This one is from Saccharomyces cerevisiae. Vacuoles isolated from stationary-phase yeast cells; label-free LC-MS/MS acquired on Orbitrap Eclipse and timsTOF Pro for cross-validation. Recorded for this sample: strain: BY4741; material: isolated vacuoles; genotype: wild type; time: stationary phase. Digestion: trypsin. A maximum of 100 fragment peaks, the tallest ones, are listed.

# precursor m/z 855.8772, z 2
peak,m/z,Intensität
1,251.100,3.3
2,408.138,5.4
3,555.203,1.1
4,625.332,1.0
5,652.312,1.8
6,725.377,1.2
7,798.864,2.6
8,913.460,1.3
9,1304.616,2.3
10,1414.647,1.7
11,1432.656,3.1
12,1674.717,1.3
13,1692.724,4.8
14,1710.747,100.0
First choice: DYEFDQSTTSFDKK (prob. 90%)
Mass error: -1.3 ppm
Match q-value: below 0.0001
Residues whose order the peaks leave open: D1-Y2, D5-Q6, S7-T8, T9-K14
Labelled peaks:
725.38,y_6
913.46,y_8
652.31,y_11^2+
1432.66,y_12
408.14,b_3
555.20,b_4
1414.65,y_12-H2O
251.10,a_2
1710.75,precursor